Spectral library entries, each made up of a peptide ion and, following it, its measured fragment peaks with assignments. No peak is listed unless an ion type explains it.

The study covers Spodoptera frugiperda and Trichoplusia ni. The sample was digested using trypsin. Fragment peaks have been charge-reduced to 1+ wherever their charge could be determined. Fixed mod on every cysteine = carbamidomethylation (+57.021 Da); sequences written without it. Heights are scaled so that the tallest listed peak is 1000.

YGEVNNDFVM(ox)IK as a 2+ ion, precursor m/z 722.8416
120.081 77 (imm. F)
129.102 90 (y1-H2O+)
130.087 99 (y1-NH3+)
136.076 1000 (imm. Y)
147.113 189 (y1+)
187.071 150 (internal GE)
193.097 135 (a2+)
201.123 89 (internal EV-CO)
214.119 53 (internal VN)
221.092 619 (b2+)
229.093 42 (internal NN)
229.118 50 (internal EV)
260.197 106 (y2+)
286.140 83 (internal GEV)
322.140 80 (a3+)
343.234 138 (y3-CH4SO+)
344.120 65 (internal NND)
350.135 483 (b3+)
377.145 46 (internal NDF)
394.178 46 (internal FVM(ox))
407.232 268 (y3+)
421.209 46 (a4+)
442.304 72 (y4-CH4SO+)
449.206 39 (b4+)
491.189 58 (internal NNDF)
506.302 106 (y4+)
589.370 76 (y5-CH4SO+)
653.369 99 (y5+)
704.398 61 (y6-CH4SO+)
768.397 67 (y6+)
818.442 77 (y7-CH4SO+)
882.440 65 (y7+)
932.483 167 (y8-CH4SO+)
979.455 36 (y8-NH3+)
996.482 135 (y8+)
1031.552 73 (y9-CH4SO+)
1095.548 45 (y9+)
1217.615 43 (y11-CH4SO+)
Estimated confidence: almost certain

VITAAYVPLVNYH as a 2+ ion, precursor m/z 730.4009
110.072 347 (imm. H)
136.076 428 (imm. Y)
145.097 115 (internal TA-CO)
156.077 671 (y1+)
169.134 93 (internal VP-CO)
173.092 291 (internal TA)
183.149 282 (internal PL-CO)
185.165 1000 (a2+)
197.129 132 (internal VP)
207.113 84 (internal AY-CO)
211.144 420 (internal PL)
213.160 554 (b2+)
215.139 158 (internal IT)
226.119 156 (internal TAA-H2O)
235.108 106 (internal AY)
244.129 461 (internal TAA)
296.197 315 (b3-H2O+)
306.144 117 (internal AAY)
310.213 320 (internal VPL)
314.206 262 (b3+)
319.140 248 (y2+)
334.178 92 (internal AYV)
357.213 116 (internal ITAA)
367.234 177 (b4-H2O+)
407.190 157 (internal TAAY)
424.254 364 (internal PLVN)
433.184 418 (y3+)
456.285 92 (b5+)
532.251 271 (y4+)
587.320 344 (internal PLVNY)
725.369 208 (y6-NH3+)
742.389 968 (y6+)
841.458 140 (y7+)
Estimated confidence: almost certain

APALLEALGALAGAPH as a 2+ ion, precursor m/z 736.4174
110.072 320 (imm. H)
141.102 245 (a2+)
156.076 217 (y1+)
169.097 398 (b2+)
200.103 58 (internal AGA)
235.119 351 (y2-H2O+)
240.135 410 (b3+)
242.150 38 (internal ALG)
253.130 1000 (y2+)
282.181 333 (internal PAL)
313.185 128 (internal ALGA)
325.223 125 (a4+)
353.218 176 (b4+)
381.188 110 (y4+)
452.223 107 (y5+)
565.311 50 (y6+)
693.367 56 (y8+)
1006.524 36 (y11+)
Estimated confidence: almost certain